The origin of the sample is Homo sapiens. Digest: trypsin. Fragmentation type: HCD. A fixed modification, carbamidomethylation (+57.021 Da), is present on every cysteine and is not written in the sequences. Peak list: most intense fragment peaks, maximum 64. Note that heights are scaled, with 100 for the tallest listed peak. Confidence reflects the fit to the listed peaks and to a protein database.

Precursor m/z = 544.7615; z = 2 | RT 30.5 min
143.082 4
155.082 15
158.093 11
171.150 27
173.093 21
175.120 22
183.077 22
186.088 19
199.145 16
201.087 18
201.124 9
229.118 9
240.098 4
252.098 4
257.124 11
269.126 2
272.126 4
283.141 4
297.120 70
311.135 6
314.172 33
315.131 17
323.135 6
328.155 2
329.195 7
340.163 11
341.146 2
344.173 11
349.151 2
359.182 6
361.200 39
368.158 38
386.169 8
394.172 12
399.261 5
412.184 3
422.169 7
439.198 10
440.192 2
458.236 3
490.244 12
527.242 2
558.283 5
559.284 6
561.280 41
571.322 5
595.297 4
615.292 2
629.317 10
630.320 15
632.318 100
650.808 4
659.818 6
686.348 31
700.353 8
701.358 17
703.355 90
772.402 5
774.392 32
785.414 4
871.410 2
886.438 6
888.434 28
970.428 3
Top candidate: EANAAAAQ[Deamidated]WR (99%)
Precursor mass error: +3.5 ppm
Neutral mass: 1087.508 Da
Order not shown by the fragments: E1-A2
Peak labels: 143.08 -> internal-AA; 158.09 -> y1-NH3; 173.09 -> a2; 175.12 -> y1; 183.08 -> b2-H2O; 186.09 -> internal-AN; 201.09 -> b2; 257.12 -> internal-ANA; 272.13 -> internal-AAQ[Deamidated]; 297.12 -> b3-H2O; 315.13 -> b3; 344.17 -> y2-NH3; 361.20 -> y2; 368.16 -> b4-H2O; 386.17 -> b4; 439.20 -> b5-H2O; 490.24 -> y3; 561.28 -> y4; 615.29 -> y5-NH3; 632.32 -> y5; 703.36 -> y6; 774.39 -> y7; 871.41 -> y8-NH3; 888.43 -> y8